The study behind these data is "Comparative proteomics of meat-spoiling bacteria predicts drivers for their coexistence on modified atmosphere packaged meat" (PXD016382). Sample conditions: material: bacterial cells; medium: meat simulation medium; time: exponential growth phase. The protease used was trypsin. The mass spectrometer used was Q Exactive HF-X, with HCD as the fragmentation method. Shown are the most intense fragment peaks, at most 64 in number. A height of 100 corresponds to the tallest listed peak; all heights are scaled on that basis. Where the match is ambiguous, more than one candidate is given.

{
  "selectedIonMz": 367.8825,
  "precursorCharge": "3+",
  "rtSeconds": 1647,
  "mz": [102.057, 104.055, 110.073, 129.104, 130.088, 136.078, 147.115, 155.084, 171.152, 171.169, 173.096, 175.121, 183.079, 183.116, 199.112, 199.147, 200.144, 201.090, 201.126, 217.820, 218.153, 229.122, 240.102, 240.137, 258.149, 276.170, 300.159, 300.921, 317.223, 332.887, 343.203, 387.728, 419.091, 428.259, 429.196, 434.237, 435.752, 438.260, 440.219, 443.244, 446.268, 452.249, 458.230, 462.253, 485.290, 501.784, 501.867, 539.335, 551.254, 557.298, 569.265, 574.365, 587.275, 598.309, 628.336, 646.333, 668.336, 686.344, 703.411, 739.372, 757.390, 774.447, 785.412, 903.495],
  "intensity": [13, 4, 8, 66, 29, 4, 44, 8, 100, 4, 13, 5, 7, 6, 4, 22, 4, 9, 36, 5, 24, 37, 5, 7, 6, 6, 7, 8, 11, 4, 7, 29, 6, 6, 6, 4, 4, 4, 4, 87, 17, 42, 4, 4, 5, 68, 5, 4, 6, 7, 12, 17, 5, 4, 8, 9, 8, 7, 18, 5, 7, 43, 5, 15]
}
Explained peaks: 147.12 [y1+], 218.15 [y2+], 317.22 [y3+], 446.27 [y4+], 574.37 [y5+], 703.41 [y6+], 774.45 [y7+], 387.73 [y7++], 903.50 [y8+], 452.25 [y8++], 501.78 [y9++], 199.15 [b2+], 785.41 [b7+], 129.10 [y1-H2O+], 130.09 [y1-NH3+], 200.14 [y2-H2O+], 201.13 [y2-NH3+], 428.26 [y4-H2O+], 343.20 [y6-H2O++], 443.24 [y8-H2O++], 434.24 [b8-NH3++], 171.15 [a2+], 173.10 [internal-EA-CO], 183.08 [internal-EA-H2O], 201.09 [internal-EA], 229.12 [internal-VE], 240.14 [internal-EK-H2O], 258.15 [internal-EK], 300.16 [internal-VEA], 458.23 [internal-EAEK], 102.06 [E immonium]
Ranking:
- VVEAEKEVAK [0.99]
PTMs: none
Monoisotopic mass: 1100.6077 Da
Error: +16.2 ppm
Bonds covered: 9 of 9
Neutral mass: 1100.626 Da
Order not fixed by the main ion series: none